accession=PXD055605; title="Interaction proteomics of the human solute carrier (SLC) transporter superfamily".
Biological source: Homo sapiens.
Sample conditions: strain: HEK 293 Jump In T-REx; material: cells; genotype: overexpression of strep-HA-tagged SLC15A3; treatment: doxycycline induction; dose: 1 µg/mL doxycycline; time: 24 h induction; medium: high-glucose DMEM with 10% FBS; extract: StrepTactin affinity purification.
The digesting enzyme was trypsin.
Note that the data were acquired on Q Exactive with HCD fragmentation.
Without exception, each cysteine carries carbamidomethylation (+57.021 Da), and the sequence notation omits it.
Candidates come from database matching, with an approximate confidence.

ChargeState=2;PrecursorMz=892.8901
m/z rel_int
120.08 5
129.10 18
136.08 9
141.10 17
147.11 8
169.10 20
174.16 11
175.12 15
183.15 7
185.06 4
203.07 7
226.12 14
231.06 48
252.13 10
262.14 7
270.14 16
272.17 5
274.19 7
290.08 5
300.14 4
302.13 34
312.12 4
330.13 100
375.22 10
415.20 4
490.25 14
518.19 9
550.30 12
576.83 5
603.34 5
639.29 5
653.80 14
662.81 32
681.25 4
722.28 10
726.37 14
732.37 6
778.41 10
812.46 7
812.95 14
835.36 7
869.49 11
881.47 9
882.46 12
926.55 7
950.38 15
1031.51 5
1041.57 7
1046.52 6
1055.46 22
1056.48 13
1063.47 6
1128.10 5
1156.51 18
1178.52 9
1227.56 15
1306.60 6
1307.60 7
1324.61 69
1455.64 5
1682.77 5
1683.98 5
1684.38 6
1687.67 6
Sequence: DDVMPATYCEIDLDK (near certain)
Mods: only the fixed ones | Monoisotopic mass: 1783.7645 Da | Mass error: +0.7 ppm | Explained intensity: 67% | Bonds covered: 13 of 14 | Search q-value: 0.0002
Assignments: y1 = 147.11 | y2 = 262.14 | y3 = 375.22 | y4 = 490.25 | y5 = 603.34 | y6 = 732.37 | y8 = 1055.46 | y9 = 1156.51 | y10 = 1227.56 | y11 = 1324.61 | y11(2+) = 662.81 | y12 = 1455.64 | y14(2+) = 835.36 | b2 = 231.06 | b3 = 330.13 | y1-H2O = 129.10 | y11-H2O = 1306.60 | y11-NH3 = 1307.60 | y11-H2O(2+) = 653.80 | b3-H2O = 312.12 | a2 = 203.07 | a3 = 302.13 | PA-CO internal = 141.10 | PA internal = 169.10 | PAT-H2O internal = 252.13 | PAT internal = 270.14 | CE internal = 290.08 | MPA internal = 300.14 | CEID internal = 518.19 | PATYCE internal = 722.28 | imm. Y = 136.08